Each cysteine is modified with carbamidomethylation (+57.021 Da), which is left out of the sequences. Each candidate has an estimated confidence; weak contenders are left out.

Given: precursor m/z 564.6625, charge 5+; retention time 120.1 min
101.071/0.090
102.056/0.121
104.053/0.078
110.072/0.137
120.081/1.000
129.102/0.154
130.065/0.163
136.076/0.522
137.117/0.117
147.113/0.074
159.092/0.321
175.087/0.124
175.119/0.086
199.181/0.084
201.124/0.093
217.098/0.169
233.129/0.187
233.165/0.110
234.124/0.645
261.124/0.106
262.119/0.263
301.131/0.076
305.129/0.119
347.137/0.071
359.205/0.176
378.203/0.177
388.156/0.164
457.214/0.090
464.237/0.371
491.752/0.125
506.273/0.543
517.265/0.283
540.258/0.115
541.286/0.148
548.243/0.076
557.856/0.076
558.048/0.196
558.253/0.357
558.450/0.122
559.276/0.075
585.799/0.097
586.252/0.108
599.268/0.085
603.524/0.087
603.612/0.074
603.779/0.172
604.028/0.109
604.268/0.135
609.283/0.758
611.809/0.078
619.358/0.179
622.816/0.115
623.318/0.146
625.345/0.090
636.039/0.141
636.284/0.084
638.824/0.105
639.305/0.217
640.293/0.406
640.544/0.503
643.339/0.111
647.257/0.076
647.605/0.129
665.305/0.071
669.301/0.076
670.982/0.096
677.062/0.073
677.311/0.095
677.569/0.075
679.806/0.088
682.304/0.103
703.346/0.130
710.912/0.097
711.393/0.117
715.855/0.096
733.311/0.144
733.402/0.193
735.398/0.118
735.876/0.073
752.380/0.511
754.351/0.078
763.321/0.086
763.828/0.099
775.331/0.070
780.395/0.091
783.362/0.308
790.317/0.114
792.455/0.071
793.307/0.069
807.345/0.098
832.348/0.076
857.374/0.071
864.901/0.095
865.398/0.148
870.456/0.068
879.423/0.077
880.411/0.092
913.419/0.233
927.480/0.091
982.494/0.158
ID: NFFERDGQPYCEKDYHNLFSPR
Reliability: near certain, 99%
Chemical formula: C126H175N35O38S
Precursor mass error: +7.2 ppm
Neutral mass: 2818.276 Da
Order taken from the database: N1-F2, F3-D6, G7-Q8, K13-D14, S20-P21
Peak assignments: Q immonium (101.07) | E immonium (102.06) | H immonium (110.07) | F immonium (120.08) | Y immonium (136.08) | y1 (175.12) | a2 (234.12) | b2 (262.12) | y3 (359.21) | int RDGQ (457.21) | y4 (506.27) | y8++ (517.27) | y14+++ (609.28) | y5 (619.36) | y10++ (638.82) | y16+++ (670.98) | b5-NH3 (677.31) | y11++ (703.35) | y6 (733.40) | y12++ (783.36) | y13++ (864.90) | y13++ M+1 (865.40) | y7 (870.46) | y14++ (913.42)

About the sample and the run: Source species: Homo sapiens. Sample conditions: material: FFPE prostate tissue; extract: whole cell protein extract; method: super-SILAC spike-in, SAX fractionation, Q Exactive. Digestion enzyme: trypsin. The fragments were produced by HCD.